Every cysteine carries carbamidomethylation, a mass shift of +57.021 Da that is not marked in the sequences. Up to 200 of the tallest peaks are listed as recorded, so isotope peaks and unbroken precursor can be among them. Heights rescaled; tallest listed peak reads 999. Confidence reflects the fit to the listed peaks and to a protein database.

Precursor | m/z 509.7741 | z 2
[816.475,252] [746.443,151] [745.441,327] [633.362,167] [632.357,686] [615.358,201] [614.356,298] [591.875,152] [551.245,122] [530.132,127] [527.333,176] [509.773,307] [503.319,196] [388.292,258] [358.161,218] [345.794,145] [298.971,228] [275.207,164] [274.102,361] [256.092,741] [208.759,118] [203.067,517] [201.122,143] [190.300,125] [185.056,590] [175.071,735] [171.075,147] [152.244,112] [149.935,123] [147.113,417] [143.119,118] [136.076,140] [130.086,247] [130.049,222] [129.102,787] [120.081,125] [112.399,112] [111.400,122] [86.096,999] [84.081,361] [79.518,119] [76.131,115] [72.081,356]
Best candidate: DSAIEDIKK
Posterior probability: 99%
Modified residues: none; Error: -0.6 ppm; Explained intensity: 74%; Observed mass: 1017.534 Da; Residues whose order the peaks leave open: D1-S2
What each peak is: y(1) (147.11) | y(2) (275.21) | y(3) (388.29) | y(4) (503.32) | y(5) (632.36) | y(6) (745.44) | y(7) (816.48) | b(2) (203.07) | b(3) (274.10) | y(1)-H2O (129.10) | y(1)-NH3 (130.09) | y(5)-H2O (614.36) | b(2)-H2O (185.06) | b(3)-H2O (256.09) | a(2) (175.07) | p(2+) (509.77) | internal IED (358.16) | Imm-K-NH3 (84.08) | Imm-L/I (86.10) | y(5)-H2O M+1 (615.36) | y(5) M+1 (633.36) | y(6) M+1 (746.44)

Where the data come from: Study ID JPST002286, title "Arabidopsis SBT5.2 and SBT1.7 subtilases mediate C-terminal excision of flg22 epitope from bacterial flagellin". Apoplastic fluid or o-chlorophenol-extracted culture medium proteins (or gel pieces) reduced with TCEP, alkylated, Lys-C/trypsin digested, C18 desalted; flagellin digests extracted without trypsin. Nano-LC C18, Q Exactive DDA, HCD top10. The sample: organism: Arabidopsis thaliana; strain: Columbia; material: native 2D gel piece of submerged culture medium; genotype: wild type; medium: B5 liquid medium with 1% sucrose; extract: in-gel Lys-C/trypsin digest. Enzyme: trypsin. Instrument: Q Exactive, HCD.